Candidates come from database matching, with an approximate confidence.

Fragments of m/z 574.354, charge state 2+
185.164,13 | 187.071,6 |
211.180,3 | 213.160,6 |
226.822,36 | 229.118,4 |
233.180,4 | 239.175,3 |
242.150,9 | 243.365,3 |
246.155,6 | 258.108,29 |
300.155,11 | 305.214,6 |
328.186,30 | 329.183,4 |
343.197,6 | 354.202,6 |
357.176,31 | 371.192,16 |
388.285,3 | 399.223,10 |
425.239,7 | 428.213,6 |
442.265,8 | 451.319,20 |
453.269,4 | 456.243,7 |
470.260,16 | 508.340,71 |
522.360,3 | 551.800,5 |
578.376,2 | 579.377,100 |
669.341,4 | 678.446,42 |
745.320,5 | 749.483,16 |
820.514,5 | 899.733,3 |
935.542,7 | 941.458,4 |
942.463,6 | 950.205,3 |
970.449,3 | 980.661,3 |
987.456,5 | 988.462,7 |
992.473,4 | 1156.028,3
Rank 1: VLDAAVAGK[TMTpro] (firm)
Calculated mass: 1146.6933 Da | Backbone bonds with an ion: 7 of 8 | Measured neutral mass: 1146.693 Da | Order not shown by the fragments: V1-L2
Assignments:
- 451.319: y1
- 508.340: y2
- 579.377: y3
- 678.446: y4
- 749.483: y5
- 820.514: y6
- 935.542: y7
- 213.160: b2
- 328.186: b3
- 399.223: b4
- 470.260: b5
- 185.164: a2
- 442.265: a5
- 187.071: int(DA)
- 229.118: int(LD)
- 242.150: int(AAV)
- 258.108: int(DAA)
- 300.155: int(LDA)
- 357.176: int(DAAV)
- 371.192: int(LDAA)
- 305.214: intact tag

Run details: The digest was prepared with trypsin. Data were collected on Orbitrap Fusion Lumos.